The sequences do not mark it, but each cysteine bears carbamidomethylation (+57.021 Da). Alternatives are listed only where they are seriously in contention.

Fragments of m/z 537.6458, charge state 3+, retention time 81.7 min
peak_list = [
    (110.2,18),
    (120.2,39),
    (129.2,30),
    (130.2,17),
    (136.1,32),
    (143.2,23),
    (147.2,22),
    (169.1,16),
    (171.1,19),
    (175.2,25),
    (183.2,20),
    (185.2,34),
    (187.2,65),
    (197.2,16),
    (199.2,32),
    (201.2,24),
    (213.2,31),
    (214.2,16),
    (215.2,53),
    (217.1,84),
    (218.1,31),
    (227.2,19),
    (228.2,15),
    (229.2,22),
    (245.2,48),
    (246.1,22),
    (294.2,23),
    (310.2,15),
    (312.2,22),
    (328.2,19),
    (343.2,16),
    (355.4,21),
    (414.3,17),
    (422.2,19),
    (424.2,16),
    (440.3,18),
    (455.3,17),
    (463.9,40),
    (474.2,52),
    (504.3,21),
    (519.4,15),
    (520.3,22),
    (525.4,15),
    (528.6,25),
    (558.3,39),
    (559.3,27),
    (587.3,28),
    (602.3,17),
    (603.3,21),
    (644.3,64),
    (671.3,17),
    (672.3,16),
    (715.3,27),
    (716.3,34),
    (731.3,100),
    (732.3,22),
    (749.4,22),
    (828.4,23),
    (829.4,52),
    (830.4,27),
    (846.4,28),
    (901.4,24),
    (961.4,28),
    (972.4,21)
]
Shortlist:
- TLLPTIAGISGLNNAR, 50%
- TLLPTIAGLSGLNNAR, 50%
Measured neutral mass: 1609.916 Da
Fragment assignments, assuming the first:
- 175.2: y_1
- 187.2: a_2
- 215.2: b_2
- 246.1: y_2
- 294.2: y_5^2
- 310.2: b_3-H2O
- 328.2: b_3
- 474.2: y_4
- 587.3: y_5
- 644.3: y_6
- 731.3: y_7
- 732.3: y_7 iso1
- 901.4: y_9
- 972.4: y_10

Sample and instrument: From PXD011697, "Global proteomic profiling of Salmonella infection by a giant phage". Sample: Salmonella phage SPN3US. Recorded for this sample: material: cells; medium: M9CA medium with glucose. Digestion protease: trypsin. Note that the instrument was Orbitrap Fusion Lumos. MS2 resolution: low (0.5 m/z tolerance).